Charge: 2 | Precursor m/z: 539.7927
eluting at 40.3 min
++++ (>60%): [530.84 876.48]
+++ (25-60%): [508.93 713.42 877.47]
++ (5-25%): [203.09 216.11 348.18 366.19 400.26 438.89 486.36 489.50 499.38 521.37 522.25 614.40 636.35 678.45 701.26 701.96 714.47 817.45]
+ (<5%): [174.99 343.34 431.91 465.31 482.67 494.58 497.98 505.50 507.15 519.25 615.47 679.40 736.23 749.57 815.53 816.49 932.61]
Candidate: TTYVDVGPVK (firm)
Modified residues: none | Molecular formula: C49H79N11O16 | Precursor mass error: +0.2 ppm | Explained intensity: 69% | Backbone bonds with an ion: 8 of 9 | Observed mass: 1077.571 Da | Order not shown by the fragments: P8-V9
Assignments: b2 203.09 | y3 343.34 | b3-H2O 348.18 | b3 366.19 | y4 400.26 | y8(2+) 438.89 | b4 465.31 | y9(2+) 489.50 | y5 499.38 | precursor-H2O(2+) 530.84 | y6 614.40 | y6+i 615.47 | y7 713.42 | y7+i 714.47 | b7 736.23 | b8-H2O 815.53 | y8 876.48 | y8+i 877.47 | b9 932.61

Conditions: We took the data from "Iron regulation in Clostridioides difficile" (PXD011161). The sample derives from Clostridioides difficile 050-P50-2011. The study examines how Clostridioides difficile adapts to iron limitation and what role the ferric uptake regulator Fur plays, using transcriptomics, proteomics and metabolomics. Wild type and a fur mutant were grown in minimal medium with low (0.2 µM) or high (15 µM) iron and harvested in exponential phase. Experimental condition: material: cells (cytoplasmic proteome); genotype: wild type; treatment: high iron; dose: 15 µM iron; time: exponential growth phase; medium: Clostridium difficile minimal medium (CDMM). The digest was prepared with trypsin. For these measurements the instrument was LTQ Orbitrap Elite and fragmentation was done by CID. Fragment m/z values are accurate only to about 0.5.